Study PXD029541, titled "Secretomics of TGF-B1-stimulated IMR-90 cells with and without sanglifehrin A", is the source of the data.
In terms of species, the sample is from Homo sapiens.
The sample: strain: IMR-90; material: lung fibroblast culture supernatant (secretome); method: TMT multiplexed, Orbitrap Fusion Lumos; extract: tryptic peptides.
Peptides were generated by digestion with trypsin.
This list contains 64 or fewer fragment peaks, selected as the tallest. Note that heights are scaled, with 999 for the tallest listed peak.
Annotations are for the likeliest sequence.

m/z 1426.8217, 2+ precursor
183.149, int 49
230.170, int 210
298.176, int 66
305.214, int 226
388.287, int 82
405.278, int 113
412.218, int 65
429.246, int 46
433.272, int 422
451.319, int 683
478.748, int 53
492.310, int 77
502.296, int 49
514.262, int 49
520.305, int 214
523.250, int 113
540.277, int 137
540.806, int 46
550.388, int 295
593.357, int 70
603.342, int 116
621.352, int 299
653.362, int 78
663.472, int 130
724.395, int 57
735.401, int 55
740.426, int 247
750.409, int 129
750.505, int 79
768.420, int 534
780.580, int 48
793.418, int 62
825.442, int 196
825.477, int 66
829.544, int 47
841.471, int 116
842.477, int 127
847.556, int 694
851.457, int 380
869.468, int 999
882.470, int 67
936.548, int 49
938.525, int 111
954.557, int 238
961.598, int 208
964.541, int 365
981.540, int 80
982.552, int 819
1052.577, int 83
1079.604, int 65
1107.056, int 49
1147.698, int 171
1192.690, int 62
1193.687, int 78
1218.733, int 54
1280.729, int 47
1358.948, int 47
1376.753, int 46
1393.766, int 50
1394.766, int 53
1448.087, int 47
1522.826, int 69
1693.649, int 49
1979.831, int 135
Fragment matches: 451.319 (y1) | 550.388 (y2) | 663.472 (y3) | 750.505 (y4) | 847.556 (y5) | 961.598 (y6) | 1147.698 (y8) | 1218.733 (y9) | 433.272 (b1) | 520.305 (b2) | 621.352 (b3) | 768.420 (b4) | 869.468 (b5) | 982.552 (b6) | 1079.604 (b7) | 1192.690 (b8) | 1393.766 (b10) | 829.544 (y5-H2O) | 502.296 (b2-H2O) | 603.342 (b3-H2O) | 750.409 (b4-H2O) | 851.457 (b5-H2O) | 964.541 (b6-H2O) | 405.278 (a1) | 492.310 (a2) | 593.357 (a3) | 740.426 (a4) | 841.471 (a5) | 954.557 (a6) | 298.176 (internal-PLS) | 412.218 (internal-PLSN) | 540.277 (internal-PLSNQ) | 653.362 (internal-PLSNQL) | 305.214 (cleaved tag) | 1193.687 (b8 M+1) | 1394.766 (b10 M+1)
Rank 1: [TMTpro]-QSTFTLPLSNQLASVNPSLVK[TMTpro], 0.99
Mods: a TMTpro tag on the N-terminus and a TMTpro tag on K21
Formula: C116[13C]14H216N28[15N]4O38
Error: -0.6 ppm
Neutral mass: 2851.629 Da